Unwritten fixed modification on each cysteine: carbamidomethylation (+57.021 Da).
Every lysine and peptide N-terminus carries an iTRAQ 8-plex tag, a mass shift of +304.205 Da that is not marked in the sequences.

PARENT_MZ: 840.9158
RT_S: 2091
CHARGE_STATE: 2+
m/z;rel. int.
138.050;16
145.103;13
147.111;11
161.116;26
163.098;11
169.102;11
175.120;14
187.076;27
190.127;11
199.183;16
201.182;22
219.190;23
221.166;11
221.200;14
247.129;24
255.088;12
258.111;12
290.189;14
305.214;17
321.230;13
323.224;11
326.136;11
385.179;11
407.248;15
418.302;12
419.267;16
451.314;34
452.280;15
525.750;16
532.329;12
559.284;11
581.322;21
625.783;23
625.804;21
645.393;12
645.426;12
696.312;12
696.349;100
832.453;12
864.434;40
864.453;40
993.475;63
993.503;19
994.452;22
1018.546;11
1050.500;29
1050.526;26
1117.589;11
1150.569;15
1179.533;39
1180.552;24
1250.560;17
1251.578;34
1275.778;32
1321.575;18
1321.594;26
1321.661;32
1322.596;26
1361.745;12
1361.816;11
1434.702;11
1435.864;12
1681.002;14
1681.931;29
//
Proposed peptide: FEDPAEGEAALID
Estimated probability: 0.99
Modifications: only the fixed ones
Molecular formula: C67[13C]7H113N16[15N]O27
Theoretical neutral mass: 1679.8197 Da
Error: -1.6 ppm
Explained intensity: 29%
Protein match: V-type proton ATPase catalytic subunit A (Ahy_A04g021649, A0A445DLJ6)
Protein positions: 674-686
Taxon: Arachis hypogaea
Specificity: one end was not made by the enzyme
Residues whose order the peaks leave open: P4-A5, A10-L11, I12-D13
Explained peaks: 247.129: y2, 305.214: cleaved tag, 452.280: b1, 581.322: b2, 696.349: b3, 864.434: b5, 993.475: b6, 1050.500: b7, 1179.533: b8, 1250.560: b9, 1434.702: b11

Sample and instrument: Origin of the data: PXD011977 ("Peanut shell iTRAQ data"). Species: Arachis hypogaea. Recorded for this sample: run type: fraction series; material: shell; extract: high-pH reversed-phase peptide fraction; itraq channels: mixed treatment conditions. Digestion protease: trypsin. Measurements were performed with TripleTOF 5600 as the instrument.